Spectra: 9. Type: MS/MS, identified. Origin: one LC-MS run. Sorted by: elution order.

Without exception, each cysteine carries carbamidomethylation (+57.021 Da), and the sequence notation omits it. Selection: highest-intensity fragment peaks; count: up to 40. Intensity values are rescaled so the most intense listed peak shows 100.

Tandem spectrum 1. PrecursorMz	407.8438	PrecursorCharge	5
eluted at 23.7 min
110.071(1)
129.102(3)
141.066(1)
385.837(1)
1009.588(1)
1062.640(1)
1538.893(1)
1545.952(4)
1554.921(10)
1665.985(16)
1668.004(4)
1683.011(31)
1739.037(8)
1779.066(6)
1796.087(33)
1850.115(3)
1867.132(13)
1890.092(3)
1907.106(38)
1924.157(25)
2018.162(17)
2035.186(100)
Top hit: (pyro)-QGALHRVPLRRHQSLRK
How sure: 0.90
Precursor neutral mass: 2034.183 Da
Peak identities: 110.07: imm(H), 129.10: y1-H2O, 141.07: a2, 1062.64: y8-H2O, 1545.95: y12, 1665.99: y13-NH3, 1683.01: y13, 1779.07: y14-NH3, 1796.09: y14, 1850.12: y15-NH3, 1867.13: y15, 1924.16: y16, 2035.19: prec

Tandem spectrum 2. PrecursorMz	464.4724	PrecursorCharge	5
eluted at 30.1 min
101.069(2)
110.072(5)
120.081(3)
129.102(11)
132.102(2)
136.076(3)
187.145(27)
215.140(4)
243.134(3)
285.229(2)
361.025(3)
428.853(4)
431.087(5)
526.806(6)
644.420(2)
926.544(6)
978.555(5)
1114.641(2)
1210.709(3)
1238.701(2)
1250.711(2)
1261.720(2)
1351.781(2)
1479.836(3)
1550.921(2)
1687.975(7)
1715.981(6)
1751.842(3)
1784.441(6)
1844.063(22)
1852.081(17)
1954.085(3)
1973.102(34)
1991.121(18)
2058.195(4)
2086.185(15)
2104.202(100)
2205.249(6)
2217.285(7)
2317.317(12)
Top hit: TLPRKIEELKRSQNVHKEL
How sure: 0.90
Precursor neutral mass: 2317.326 Da
Peak identities: 110.07: imm(H), 132.10: y1, 187.15: a2, 215.14: b2, 243.13: y2-H2O, 1238.70: y10, 1351.78: y11, 2058.20: b17, 2086.19: y17-H2O, 2104.20: y17, 2217.29: y18

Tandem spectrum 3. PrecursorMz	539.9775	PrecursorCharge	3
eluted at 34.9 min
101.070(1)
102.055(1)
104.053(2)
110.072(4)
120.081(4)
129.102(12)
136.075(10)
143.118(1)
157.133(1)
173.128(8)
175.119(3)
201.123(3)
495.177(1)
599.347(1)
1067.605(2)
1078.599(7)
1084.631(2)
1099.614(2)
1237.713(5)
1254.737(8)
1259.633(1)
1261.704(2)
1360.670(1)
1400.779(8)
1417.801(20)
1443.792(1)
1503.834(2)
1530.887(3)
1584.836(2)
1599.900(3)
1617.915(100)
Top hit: SLYGLGSSRPRVAVR
How sure: 0.90
Precursor neutral mass: 1616.911 Da
Peak identities: 136.08: imm(Y), 173.13: a2, 175.12: y1, 201.12: b2, 1067.61: y10-NH3, 1084.63: y10, 1237.71: y12-NH3, 1254.74: y12, 1400.78: y13-NH3, 1417.80: y13, 1443.79: b14, 1530.89: y14, 1617.92: prec

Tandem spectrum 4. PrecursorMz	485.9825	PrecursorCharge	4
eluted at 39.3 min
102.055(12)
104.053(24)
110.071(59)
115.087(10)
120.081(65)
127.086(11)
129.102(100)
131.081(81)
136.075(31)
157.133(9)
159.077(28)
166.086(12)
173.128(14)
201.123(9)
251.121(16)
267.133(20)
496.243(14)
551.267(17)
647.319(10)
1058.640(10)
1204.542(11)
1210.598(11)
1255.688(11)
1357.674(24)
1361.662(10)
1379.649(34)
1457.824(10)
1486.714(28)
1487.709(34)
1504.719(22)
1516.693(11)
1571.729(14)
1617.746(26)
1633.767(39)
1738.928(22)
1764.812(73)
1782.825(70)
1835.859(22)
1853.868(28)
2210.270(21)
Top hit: SAMFGPKGFGRGGAESHTF
How sure: 0.90
Precursor neutral mass: 1939.901 Da
Peak identities: 102.06: imm(E), 104.05: imm(M), 110.07: imm(H), 120.08: imm(F), 131.08: a2, 159.08: b2, 166.09: y1, 267.13: y2, 551.27: y16+++, 1204.54: y12-H2O, 1486.71: y15-H2O, 1487.71: y15-NH3, 1504.72: y15, 1633.77: y16-H2O, 1764.81: y17-H2O, 1782.83: y17, 1835.86: y18-H2O, 1853.87: y18

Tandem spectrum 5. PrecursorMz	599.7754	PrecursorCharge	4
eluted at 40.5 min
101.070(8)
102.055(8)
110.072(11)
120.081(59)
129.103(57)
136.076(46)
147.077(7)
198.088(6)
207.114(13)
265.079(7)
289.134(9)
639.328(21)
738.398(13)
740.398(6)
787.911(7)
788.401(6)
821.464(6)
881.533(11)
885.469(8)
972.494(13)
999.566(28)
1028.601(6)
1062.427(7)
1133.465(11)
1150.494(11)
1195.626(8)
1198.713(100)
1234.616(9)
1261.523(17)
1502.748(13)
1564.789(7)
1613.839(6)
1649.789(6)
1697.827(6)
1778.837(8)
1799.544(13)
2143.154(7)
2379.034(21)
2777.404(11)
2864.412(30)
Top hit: KWKDDNCDAQYSFVCKFKG
How sure: 0.90
Precursor neutral mass: 2395.072 Da
Peak identities: 101.07: imm(Q), 120.08: imm(F), 136.08: imm(Y), 639.33: y5, 738.40: y6, 885.47: y7, 972.49: y8, 1062.43: b8, 1133.47: b9, 1261.52: b10

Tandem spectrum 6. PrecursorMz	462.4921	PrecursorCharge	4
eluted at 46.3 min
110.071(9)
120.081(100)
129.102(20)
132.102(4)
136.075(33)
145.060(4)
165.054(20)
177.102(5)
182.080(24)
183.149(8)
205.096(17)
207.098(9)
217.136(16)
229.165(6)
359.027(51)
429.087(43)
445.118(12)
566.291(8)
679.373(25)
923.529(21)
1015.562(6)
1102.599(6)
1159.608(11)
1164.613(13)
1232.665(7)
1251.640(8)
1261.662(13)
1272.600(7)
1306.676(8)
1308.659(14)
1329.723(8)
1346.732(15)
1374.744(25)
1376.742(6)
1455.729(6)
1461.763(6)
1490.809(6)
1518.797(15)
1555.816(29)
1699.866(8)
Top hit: FGSPIRQLCKHMPLY
How sure: 0.90
Precursor neutral mass: 1845.939 Da
Peak identities: 110.07: imm(H), 120.08: imm(F), 136.08: imm(Y), 177.10: a2, 182.08: y1, 205.10: b2, 1306.68: b11-H2O, 1455.73: b12, 1555.82: y12, 1699.87: y14

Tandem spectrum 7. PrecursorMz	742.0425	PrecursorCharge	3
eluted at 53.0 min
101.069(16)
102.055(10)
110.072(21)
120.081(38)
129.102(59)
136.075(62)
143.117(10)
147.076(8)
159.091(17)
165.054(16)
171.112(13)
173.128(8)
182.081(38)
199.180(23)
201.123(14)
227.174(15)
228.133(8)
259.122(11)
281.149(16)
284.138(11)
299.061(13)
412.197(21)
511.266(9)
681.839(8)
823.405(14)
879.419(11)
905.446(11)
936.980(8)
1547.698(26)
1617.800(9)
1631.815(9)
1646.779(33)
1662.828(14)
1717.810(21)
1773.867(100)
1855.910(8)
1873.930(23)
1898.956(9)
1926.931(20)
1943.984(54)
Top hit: ILGGFKCEKNSQPWQVAVY
How sure: 0.90
Precursor neutral mass: 2223.106 Da
Peak identities: 101.07: imm(Q), 102.06: imm(E), 120.08: imm(F), 136.08: imm(Y), 143.12: internal-LG-CO, 159.09: imm(W), 171.11: internal-LG, 182.08: y1, 199.18: a2, 227.17: b2, 228.13: internal-QV, 281.15: y2, 284.14: internal-PW, 412.20: internal-QPW, 511.27: internal-PWQV, 681.84: b12++, 823.41: b14++, 905.45: b8, 936.98: b16++, 1773.87: b15, 1855.91: b16-NH3, 1926.93: b17-NH3, 1943.98: b17

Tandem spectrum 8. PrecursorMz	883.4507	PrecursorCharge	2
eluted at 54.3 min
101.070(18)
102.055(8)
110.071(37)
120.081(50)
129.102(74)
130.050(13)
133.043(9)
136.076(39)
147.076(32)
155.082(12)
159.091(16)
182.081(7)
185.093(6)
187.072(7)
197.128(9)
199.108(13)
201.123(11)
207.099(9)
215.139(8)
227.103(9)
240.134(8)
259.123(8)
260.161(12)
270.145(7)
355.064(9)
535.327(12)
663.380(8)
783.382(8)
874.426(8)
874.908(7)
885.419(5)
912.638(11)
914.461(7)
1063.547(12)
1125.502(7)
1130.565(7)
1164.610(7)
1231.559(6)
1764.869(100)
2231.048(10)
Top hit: ISTGGGETGETLQKFLQ
How sure: 0.90
Precursor neutral mass: 1764.887 Da
Peak identities: 101.07: imm(Q), 102.06: imm(E), 120.08: imm(F), 130.05: y1-NH3, 147.08: y1, 201.12: b2, 260.16: y2, 535.33: y4, 663.38: y5, 783.38: y15++, 1164.61: y10, 1231.56: b13

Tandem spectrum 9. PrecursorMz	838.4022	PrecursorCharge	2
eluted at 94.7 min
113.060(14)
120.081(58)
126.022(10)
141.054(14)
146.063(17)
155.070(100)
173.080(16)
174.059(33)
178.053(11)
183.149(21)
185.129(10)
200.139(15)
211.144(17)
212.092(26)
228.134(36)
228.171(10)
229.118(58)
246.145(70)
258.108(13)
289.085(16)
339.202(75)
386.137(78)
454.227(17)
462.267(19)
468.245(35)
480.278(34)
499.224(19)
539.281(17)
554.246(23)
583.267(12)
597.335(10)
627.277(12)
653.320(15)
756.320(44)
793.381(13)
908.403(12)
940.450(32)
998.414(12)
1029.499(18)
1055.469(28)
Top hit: (ac)-MDPLQEANGTFALNL
How sure: 0.99
Precursor neutral mass: 1674.790 Da
Peak identities: 120.08: imm(F), 146.06: a1, 174.06: b1, 228.13: y2-H2O, 229.12: y2-NH3, 246.15: y2, 289.09: b2, 339.20: internal-PLQ, 386.14: b3, 454.23: internal-DPLQ, 468.25: internal-PLQE, 499.22: b4, 539.28: internal-PLQEA, 627.28: b5, 653.32: internal-PLQEAN, 756.32: b6, 998.41: b9

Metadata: Organism: Mus musculus. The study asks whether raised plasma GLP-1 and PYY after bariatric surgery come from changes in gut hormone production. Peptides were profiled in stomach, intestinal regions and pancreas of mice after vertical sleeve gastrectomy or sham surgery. Recorded for this sample: extract: 80% acetonitrile supernatant, HLB solid phase extraction, reduced and alkylated peptides. Take into account that no protease digestion was applied to these peptides. Instrument of acquisition: Q Exactive.